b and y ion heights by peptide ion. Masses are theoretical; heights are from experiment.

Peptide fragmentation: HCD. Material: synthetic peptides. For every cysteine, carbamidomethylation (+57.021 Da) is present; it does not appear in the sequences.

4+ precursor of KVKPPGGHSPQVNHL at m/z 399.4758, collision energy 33
132.102  333 [y1];
227.163  67 [b4^2];
228.171  533 [b2];
267.829  100 [b8^3];
269.161  967 [y2];
329.191  333 [b10^3];
354.195  1000 [y6^2];
356.266  200 [b3];
371.877  100 [b11^3];
381.528  33 [y11^3];
383.204  533 [y3];
397.711  67 [y7^2];
401.240  267 [b8^2];
413.879  300 [y12^3];
444.756  233 [b9^2];
453.318  33 [b4];
456.577  67 [y13^3];
466.241  100 [y8^2];
482.272  500 [y4];
493.283  100 [b10^2];
523.262  133 [y10^2];
557.312  167 [b11^2];
571.789  467 [y11^2];
606.846  67 [b12^2];
610.331  200 [y5];
620.315  467 [y12^2];
663.867  33 [b13^2];
707.383  300 [y6];
794.416  67 [y7]

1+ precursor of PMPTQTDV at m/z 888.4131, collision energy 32
118.086  10 [y1];
229.101  230 [b2];
233.113  40 [y2];
334.161  50 [y3];
462.219  90 [y4];
555.260  90 [b5];
563.267  50 [y5];
656.307  50 [b6];
660.320  1000 [y6];
771.334  70 [b7];
791.360  90 [y7]

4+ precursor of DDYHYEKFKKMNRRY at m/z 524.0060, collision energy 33
182.081  41 [y1];
231.061  224 [b2];
370.187  41 [y5^2];
381.547  184 [y8^3];
424.245  204 [y9^3];
434.235  306 [y6^2];
467.259  245 [y10^3];
498.282  490 [y7^2];
521.614  510 [y11^3];
531.183  102 [b4];
567.300  1000 [y12^3];
571.816  469 [y8^2];
621.654  326 [y13^3];
635.864  163 [y9^2];
659.997  122 [y14^3];
694.247  41 [b5];
700.385  184 [y10^2];
781.917  306 [y11^2];
823.289  41 [b6];
850.446  41 [y12^2]

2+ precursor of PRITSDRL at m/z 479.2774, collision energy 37
132.102  490 [y1];
254.161  469 [b2];
288.203  592 [y2];
335.680  61 [b6^2];
367.245  61 [b3];
403.230  20 [y3];
413.730  265 [b7^2];
430.751  122 [y7^2];
468.293  122 [b4];
490.262  122 [y4];
555.325  102 [b5];
591.310  877 [y5];
670.352  1000 [b6];
704.394  633 [y6];
826.453  41 [b7]

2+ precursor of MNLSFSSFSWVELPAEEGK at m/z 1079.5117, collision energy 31
147.113  40 [y1];
204.134  70 [y2];
246.091  340 [b2];
333.177  80 [y3];
359.175  90 [b3];
446.207  40 [b4];
462.219  60 [y4];
630.309  1000 [y6];
680.307  30 [b6];
743.393  200 [y7];
783.378  20 [y14^2];
872.436  200 [y8];
971.504  160 [y9];
1157.584  80 [y10];
1244.616  150 [y11];
1391.684  60 [y12];
1478.716  60 [y13];
1565.748  100 [y14]

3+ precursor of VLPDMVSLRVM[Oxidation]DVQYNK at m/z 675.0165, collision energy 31
147.113  412 [y1];
213.160  451 [b2];
261.156  471 [y2];
424.219  314 [y3];
425.239  59 [b4];
552.278  118 [y4];
641.335  98 [y10^2];
651.346  274 [y5];
684.851  627 [y11^2];
734.385  471 [y12^2];
799.905  765 [y13^2];
800.415  726 [b14^2];
857.419  843 [y14^2];
905.945  1000 [y15^2];
1012.477  39 [y8]

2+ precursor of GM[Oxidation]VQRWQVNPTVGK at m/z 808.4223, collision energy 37
147.113  227 [y1];
204.134  1000 [y2];
205.064  278 [b2];
303.203  557 [y3];
304.133  62 [b3];
404.250  113 [y4];
451.719  227 [b7^2];
501.303  464 [y5];
558.274  72 [b9^2];
588.292  103 [b5];
606.801  41 [b10^2];
615.346  103 [y6];
774.372  93 [b6];
842.473  21 [y8];
902.430  289 [b7];
1001.499  309 [b8];
1028.552  41 [y9];
1115.542  598 [b9];
1312.712  21 [y11];
1313.642  72 [b11];
1412.710  21 [b12]

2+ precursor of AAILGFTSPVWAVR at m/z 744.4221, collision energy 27
143.081  50 [b2];
175.119  80 [y1];
256.166  1000 [b3];
274.187  40 [y2];
345.224  80 [y3];
369.250  160 [b4];
426.271  120 [b5];
531.304  60 [y4];
531.790  20 [y9^2];
573.340  90 [b6];
616.843  80 [y11^2];
673.385  20 [y12^2];
674.387  40 [b7];
727.425  400 [y6];
761.419  20 [b8];
814.457  420 [y7];
915.505  640 [y8];
1062.573  340 [y9];
1119.595  980 [y10];
1214.657  20 [b12];
1232.679  250 [y11]